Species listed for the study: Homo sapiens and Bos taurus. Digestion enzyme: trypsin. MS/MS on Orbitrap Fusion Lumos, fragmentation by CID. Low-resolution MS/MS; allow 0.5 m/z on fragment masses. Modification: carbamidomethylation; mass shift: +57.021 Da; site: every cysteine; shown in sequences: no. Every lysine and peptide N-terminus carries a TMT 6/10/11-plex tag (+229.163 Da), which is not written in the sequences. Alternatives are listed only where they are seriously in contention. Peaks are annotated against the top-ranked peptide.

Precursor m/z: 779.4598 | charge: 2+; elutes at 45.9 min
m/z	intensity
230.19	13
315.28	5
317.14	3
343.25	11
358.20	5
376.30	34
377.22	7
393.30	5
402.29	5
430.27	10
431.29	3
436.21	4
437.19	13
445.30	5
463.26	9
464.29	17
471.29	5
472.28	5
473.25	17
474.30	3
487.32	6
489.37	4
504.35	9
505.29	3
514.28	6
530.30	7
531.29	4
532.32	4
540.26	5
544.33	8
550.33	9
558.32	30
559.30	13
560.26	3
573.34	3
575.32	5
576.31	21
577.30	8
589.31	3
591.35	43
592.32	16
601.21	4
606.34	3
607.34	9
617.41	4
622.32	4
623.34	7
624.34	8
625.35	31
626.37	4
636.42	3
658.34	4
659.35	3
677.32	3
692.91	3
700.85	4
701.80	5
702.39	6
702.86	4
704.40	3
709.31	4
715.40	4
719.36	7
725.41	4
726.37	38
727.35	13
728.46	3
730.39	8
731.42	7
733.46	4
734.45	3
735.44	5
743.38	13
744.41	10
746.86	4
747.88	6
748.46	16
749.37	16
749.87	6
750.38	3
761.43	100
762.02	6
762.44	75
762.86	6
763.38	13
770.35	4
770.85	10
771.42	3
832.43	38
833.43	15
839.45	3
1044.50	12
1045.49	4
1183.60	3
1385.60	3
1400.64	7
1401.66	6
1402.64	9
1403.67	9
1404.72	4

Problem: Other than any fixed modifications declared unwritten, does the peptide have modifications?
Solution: None to report.

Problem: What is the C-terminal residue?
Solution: Lysine, written K.

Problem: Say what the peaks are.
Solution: 376.30: y1, 377.22: y1 M+1, 487.32: y2-NH3, 504.35: y2, 505.29: y2 M+1, 514.28: b2, 558.32: y3-NH3, 559.30: y3-NH3 M+1, 575.32: y3, 702.39: y5-NH3, 709.31: b4-NH3, 719.36: y5, 726.37: b4, 727.35: b4 M+1, 832.43: y6, 833.43: y6 M+1, 839.45: b5, 1044.50: y8, 1045.49: y8 M+1, 1183.60: y9-NH3

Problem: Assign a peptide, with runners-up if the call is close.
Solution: QRPDLGSAQK - 99%

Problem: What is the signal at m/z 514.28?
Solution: At m/z 514.28 the ion is b2, which denotes the first 2 residues (QR), charge 1+.